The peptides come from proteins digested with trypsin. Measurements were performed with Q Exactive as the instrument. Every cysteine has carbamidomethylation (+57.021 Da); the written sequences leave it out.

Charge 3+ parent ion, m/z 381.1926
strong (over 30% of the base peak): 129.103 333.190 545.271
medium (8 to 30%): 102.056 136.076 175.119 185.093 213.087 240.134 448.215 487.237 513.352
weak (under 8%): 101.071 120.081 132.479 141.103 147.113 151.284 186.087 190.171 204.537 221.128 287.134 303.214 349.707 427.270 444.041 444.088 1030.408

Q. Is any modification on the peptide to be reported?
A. No reportable modification.

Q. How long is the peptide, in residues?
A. Number of residues: 11.

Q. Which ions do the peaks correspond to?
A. 175.119 is y1 | 333.190 is y3 | 448.215 is y4 | 545.271 is y5 | 487.237 is y9 2+ | 141.103 is a2 | 185.093 is int PD-CO | 186.087 is int GQ | 213.087 is int PD | 101.071 is imm. Q

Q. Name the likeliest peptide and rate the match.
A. APDGQKPDGTR, high